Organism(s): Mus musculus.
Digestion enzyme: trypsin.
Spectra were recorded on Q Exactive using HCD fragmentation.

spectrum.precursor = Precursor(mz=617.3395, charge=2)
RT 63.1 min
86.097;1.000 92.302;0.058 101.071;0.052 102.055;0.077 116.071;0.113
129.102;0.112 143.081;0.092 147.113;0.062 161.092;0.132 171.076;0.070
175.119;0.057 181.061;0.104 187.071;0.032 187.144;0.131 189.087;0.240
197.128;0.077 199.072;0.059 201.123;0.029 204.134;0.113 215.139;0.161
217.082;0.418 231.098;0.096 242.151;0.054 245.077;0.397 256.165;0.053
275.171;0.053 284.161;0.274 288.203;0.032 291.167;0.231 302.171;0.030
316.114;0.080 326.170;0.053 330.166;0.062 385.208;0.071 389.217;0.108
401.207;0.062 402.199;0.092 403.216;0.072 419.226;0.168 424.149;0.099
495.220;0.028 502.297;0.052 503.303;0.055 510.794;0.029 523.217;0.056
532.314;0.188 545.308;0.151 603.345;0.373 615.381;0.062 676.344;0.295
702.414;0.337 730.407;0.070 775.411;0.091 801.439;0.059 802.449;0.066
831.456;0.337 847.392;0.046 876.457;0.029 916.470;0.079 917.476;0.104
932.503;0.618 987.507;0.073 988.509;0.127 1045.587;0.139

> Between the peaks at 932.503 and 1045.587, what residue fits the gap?
With a residue mass of 113.084, leucine or isoleucine (L/I) matches the gap of 113.084.

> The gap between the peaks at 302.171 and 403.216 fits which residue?
Between the peaks lies a gap of 101.045, matching threonine (T), for which the residue mass is 101.048.

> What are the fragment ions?
147.113 y1, 204.134 y2, 291.167 y3, 419.226 y4, 532.314 y5, 603.345 y6, 702.414 y7, 831.456 y8, 932.503 y9, 1045.587 y10, 189.087 b2, 302.171 b3, 403.216 b4, 129.102 y1-H2O, 402.199 y4-NH3, 171.076 b2-H2O, 284.161 b3-H2O, 385.208 b4-H2O, 161.092 a2, 187.144 int(TI-CO), 197.128 int(TI-H2O), 215.139 int(TI), 231.098 int(TE), 242.151 int(LQ), 330.166 int(TEV), 86.097 imm. L/I, 101.071 imm. Q, 102.055 imm. E

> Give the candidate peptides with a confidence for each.
STITEVALQSGK, almost certain